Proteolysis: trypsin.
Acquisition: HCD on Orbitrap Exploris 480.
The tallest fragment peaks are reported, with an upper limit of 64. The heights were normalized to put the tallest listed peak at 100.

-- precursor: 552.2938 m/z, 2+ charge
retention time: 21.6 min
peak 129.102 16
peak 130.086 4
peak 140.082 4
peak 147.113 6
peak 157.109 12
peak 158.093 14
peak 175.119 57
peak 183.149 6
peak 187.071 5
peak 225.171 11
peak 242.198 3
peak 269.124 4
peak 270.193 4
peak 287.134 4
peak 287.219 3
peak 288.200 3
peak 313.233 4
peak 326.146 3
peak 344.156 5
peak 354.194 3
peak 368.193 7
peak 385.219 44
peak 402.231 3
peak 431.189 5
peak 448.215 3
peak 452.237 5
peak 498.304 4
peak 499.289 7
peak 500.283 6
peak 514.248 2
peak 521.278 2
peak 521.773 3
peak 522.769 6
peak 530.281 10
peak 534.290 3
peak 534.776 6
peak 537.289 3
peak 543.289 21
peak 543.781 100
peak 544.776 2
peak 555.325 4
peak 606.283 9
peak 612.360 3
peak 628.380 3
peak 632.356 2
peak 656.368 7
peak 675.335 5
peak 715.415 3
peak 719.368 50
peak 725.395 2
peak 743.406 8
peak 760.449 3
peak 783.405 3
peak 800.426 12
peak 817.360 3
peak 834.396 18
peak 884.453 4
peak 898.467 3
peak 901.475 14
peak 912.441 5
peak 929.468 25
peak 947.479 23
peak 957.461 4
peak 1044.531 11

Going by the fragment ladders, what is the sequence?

Precursor neutral mass is 1102.573 Da (m/z 552.2938, charge state 2+).

The y ladder begins at 19.018 (water plus a proton) and is read from the C-terminus:
y1 175.119: +156.101 = R
y? 448.215: +273.096 = perhaps C(+57.02) + L/I, or S + W (order unknown)
y? 606.283: +158.068 = perhaps A + S, or G + T (order unknown)
y? 719.368: +113.085 = L/I
y? 834.396: +115.028 = D
y? 947.479: +113.083 = L/I
Difference between MH+ and the last y ion: 156.10 = R

The b series is read from the N-terminus and starts from a proton (1.007):
b2 270.193: +269.186 = perhaps L/I + R (order unknown)
b3 385.219: +115.026 = D
b4 498.304: +113.085 = L/I
b5 555.325: +57.021 = G
b6 656.368: +101.043 = T
b7 743.406: +87.038 = S
b8 800.426: +57.020 = G
b9 929.468: +129.042 = E
Remaining mass between the last b ion and MH+ - H2O: 156.10 = R

Assigned peptide RIDIGTSGER, theoretical mass 1102.573 Da. The mass differences alone cannot distinguish L from I.

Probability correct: 99%
Marked peaks: 175.12 y1 | 448.22 y4 | 606.28 y6 | 719.37 y7 | 834.40 y8 | 947.48 y9 | 270.19 b2 | 385.22 b3 | 498.30 b4 | 555.33 b5 | 656.37 b6 | 743.41 b7 | 800.43 b8 | 929.47 b9 | 157.11 y1-H2O | 158.09 y1-NH3 | 287.13 y2-NH3 | 344.16 y3-NH3 | 431.19 y4-NH3 | 368.19 b3-NH3 | 725.40 b7-H2O | 783.41 b8-NH3 | 912.44 b9-NH3 | 242.20 a2 | 628.38 a6 | 715.42 a7 | 901.48 a9 | 543.29 precursor-H2O 2+ | 543.78 precursor-NH3 2+ | 187.07 internal GE